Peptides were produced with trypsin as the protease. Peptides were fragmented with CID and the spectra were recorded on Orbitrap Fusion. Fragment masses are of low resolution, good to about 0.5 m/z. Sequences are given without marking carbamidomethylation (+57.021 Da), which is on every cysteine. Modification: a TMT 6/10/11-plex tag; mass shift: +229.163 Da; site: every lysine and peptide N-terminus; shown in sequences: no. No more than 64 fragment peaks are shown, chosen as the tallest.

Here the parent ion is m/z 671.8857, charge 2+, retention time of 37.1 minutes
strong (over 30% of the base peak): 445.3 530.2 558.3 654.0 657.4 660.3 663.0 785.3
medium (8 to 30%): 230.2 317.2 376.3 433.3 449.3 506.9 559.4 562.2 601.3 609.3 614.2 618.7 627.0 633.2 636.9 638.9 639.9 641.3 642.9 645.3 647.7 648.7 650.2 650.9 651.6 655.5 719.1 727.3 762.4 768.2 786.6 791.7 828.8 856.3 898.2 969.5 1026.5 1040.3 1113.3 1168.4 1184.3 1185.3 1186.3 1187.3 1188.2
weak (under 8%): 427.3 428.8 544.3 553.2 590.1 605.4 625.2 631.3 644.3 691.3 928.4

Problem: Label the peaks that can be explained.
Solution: 544.3: y(5) | 601.3: y(6) +G | 785.3: y(8) +PS | 898.2: y(9) +L | 1026.5: y(10) +Q | 317.2: b(1) +S | 445.3: b(2) +Q | 558.3: b(3) +L | 655.5: b(4) +P | 856.3: b(7) +SGG | 969.5: b(8) +L | 1040.3: b(9) +A | 1168.4: b(10) +Q | 768.2: y(8)-NH3 | 427.3: b(2)-H2O | 530.2: a(3) | 663.0: parent-H2O^2 | 559.4: b(3) 13C

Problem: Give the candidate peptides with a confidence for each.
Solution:
* SQLPSGGLAQR (confidence 99%)

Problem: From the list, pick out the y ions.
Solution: y5, y6, y8, y9 and y10.